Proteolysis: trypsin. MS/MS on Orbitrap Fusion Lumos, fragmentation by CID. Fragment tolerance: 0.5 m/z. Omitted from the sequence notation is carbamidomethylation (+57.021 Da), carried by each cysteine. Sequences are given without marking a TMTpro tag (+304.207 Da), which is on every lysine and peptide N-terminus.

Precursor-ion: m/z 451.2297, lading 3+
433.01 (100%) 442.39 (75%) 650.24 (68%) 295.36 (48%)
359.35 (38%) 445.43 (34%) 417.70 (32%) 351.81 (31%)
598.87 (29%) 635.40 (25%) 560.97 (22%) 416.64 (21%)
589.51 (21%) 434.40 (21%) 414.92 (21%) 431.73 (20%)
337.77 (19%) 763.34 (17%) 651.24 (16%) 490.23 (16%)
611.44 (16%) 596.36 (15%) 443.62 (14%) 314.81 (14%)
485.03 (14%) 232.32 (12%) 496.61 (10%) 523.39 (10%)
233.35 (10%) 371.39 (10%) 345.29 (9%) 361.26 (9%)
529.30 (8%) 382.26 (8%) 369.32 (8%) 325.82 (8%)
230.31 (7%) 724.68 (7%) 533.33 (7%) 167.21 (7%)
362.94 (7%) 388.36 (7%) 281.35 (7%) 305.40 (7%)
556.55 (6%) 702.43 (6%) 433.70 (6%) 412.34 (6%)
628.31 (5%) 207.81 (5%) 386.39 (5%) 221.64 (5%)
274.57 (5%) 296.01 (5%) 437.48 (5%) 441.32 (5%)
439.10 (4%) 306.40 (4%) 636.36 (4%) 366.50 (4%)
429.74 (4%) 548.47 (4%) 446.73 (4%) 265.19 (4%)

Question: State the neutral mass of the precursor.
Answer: Mass (neutral) 1350.667 Da, computed as (m/z − 1.00728) × 3.

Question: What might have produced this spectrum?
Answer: HFLCEEGR (99%)

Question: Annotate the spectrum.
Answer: [(221.64, "b1++"), (295.36, "b2++"), (325.82, "y5++"), (351.81, "b3++"), (361.26, "y3"), (382.26, "y6++"), (431.73, "b4++"), (442.39, "b1"), (445.43, "precursor-H2O+++"), (490.23, "y4"), (496.61, "b5++"), (560.97, "b6++"), (589.51, "b7++"), (650.24, "y5"), (651.24, "y5 M+1"), (702.43, "b3"), (763.34, "y6")]

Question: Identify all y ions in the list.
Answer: y3, y4, y5 and y6.

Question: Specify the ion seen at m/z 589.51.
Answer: m/z 589.51 corresponds to b7++, i.e. the first 7 residues (HFLCEEG), charge 2+.